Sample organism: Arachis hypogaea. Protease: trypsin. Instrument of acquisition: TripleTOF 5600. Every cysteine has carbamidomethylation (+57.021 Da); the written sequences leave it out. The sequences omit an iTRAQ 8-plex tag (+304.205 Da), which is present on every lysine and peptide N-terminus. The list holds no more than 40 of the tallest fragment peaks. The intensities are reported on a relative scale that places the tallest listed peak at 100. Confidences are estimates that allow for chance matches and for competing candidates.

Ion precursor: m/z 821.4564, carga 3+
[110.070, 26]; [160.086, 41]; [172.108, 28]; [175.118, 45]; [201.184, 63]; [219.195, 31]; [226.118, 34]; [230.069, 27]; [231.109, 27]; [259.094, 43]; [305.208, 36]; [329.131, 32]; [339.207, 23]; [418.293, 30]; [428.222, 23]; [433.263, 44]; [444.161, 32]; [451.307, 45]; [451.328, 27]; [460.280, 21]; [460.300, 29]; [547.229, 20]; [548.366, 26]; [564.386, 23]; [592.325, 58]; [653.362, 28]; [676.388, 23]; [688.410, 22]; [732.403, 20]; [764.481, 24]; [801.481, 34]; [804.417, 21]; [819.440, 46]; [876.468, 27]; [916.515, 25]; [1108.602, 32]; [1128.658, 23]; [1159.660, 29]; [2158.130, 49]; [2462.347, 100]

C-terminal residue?
The residue is arginine (R).

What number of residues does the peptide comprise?
Number of residues: 19.

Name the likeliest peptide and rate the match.
- QYGIARDPEVIDILDTLAR (confidence 99%)

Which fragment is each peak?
{"175.118": "y(1)", "460.280": "y(4)", "688.410": "y(6)", "801.481": "y(7)", "916.515": "y(8)", "1128.658": "y(10)", "433.263": "b(1)", "653.362": "b(3)", "1108.602": "b(7)", "2462.347": "precursor"}

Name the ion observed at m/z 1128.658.
For m/z 1128.658, the assignment is y(10): the last 10 residues (VIDILDTLAR), charge 1+.

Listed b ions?
b1, b3 and b7.

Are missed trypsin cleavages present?
The sequence shows 1: after R6.